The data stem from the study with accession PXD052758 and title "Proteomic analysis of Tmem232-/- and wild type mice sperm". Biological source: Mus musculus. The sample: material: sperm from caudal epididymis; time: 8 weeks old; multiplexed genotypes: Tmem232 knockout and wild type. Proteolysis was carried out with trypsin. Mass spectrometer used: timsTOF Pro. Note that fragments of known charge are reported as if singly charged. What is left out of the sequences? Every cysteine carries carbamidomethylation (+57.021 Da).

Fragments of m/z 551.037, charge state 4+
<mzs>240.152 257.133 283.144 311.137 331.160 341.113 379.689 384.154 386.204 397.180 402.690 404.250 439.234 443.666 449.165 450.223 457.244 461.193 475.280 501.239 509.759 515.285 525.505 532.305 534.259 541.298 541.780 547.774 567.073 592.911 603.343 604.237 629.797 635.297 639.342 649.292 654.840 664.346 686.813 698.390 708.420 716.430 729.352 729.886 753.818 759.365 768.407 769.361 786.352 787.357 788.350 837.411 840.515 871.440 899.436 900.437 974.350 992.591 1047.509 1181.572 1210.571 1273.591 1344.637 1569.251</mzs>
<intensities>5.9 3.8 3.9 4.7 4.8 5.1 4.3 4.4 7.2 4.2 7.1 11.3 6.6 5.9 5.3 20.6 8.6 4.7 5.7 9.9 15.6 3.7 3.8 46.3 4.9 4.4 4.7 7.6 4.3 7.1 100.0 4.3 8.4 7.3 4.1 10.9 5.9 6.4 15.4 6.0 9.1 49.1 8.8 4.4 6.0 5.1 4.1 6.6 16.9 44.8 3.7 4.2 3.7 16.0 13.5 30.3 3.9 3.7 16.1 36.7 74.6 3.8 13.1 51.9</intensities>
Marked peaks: b3-NH3 (384.154); internal GAKE (386.204); y3 (404.250); b7++ (450.223); y4 (475.280); y5-NH3 (515.285); y5 (532.305); y6 (603.343); b5 (649.292); b10++ (686.813); y7 (716.430); y13-NH3++ (768.407); b6 (786.352); a7 (871.440); b7 (899.436); y9 (992.591)
ID: DERTFHIFYYLLAGAKEK
P(correct): 0.99
PTMs: none
Molecular formula: C104H153N25O28
Calculated monoisotopic mass: 2200.1317 Da
Explained intensity: 39%
Bonds covered: 10 of 17
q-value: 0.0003
Protein match: Myosin-11 (Myh11, O08638)
Measured neutral mass: 2200.119 Da